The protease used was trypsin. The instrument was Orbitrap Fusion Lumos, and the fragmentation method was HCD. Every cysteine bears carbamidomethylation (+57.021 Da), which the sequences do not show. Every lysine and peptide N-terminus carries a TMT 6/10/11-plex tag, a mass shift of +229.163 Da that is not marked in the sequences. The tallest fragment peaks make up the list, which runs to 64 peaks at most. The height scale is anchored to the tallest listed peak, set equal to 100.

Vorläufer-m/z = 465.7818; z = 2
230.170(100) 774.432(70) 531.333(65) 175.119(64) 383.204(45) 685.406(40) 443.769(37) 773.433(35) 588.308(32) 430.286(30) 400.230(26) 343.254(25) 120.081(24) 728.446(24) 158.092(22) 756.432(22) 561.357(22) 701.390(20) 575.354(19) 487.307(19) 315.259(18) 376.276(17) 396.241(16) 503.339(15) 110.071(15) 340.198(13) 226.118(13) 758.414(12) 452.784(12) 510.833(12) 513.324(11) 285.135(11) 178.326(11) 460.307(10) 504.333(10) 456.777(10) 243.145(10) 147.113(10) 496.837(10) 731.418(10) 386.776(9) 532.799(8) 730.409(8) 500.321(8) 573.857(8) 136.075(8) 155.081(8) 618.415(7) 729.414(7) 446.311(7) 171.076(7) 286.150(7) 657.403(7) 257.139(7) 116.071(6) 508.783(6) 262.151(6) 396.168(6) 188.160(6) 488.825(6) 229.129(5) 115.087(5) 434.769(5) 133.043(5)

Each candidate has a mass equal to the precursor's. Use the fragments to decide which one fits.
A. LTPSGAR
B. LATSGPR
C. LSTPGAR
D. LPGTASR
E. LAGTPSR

C, namely LSTPGAR.

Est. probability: 0.95
Peaks accounted for: 230.170: tag ion; 531.333: b3; 175.119: y1; 383.204: y4-NH3; 685.406: b5; 588.308: y6; 430.286: b2; 400.230: y4; 343.254: b1; 158.092: y1-NH3; 315.259: a1; 503.339: a3; 226.118: PGA internal; 513.324: b3-H2O; 456.777: precursor-H2O²⁺; 286.150: y3-NH3; 229.129: y2-NH3